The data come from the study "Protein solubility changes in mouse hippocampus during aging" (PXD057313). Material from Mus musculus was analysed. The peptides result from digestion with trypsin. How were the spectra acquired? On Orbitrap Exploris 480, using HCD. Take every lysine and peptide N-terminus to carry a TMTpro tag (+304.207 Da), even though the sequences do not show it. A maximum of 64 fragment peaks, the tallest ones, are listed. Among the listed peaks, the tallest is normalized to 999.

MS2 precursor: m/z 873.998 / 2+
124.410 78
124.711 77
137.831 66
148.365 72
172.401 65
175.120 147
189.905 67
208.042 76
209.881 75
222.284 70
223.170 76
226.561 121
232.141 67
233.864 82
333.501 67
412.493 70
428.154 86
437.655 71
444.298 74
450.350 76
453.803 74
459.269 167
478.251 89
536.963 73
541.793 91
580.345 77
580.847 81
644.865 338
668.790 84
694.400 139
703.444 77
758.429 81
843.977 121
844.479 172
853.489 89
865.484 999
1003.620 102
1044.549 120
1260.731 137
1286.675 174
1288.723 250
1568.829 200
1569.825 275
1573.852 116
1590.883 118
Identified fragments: 175.120 y1 +R, 232.141 y2 +G, 459.269 y4 +VQ, 1044.549 y9, 1286.675 y11 +LE, 703.444 b3 +RLE, 580.345 b7++, 1288.723 b8 +E, 644.865 b8++, 694.400 b9++ +V, 758.429 b10++ +Q, 1260.731 a8, 865.484 precursor-NH3++, 580.847 b7++ 13C
Interpretation: RLESQLQEVQGR (99%)
PTMs: only the fixed ones; Molecular formula: C67[13C]7H128N22[15N]2O24; Share of listed intensity explained: 49%; Bonds covered: 7 of 11; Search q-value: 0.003; Protein match: Myosin-14 (Myh14, Q6URW6); Protein positions: 1277-1288; Taxon: Mus musculus; Order not shown by the fragments: L2-E3, S4-Q7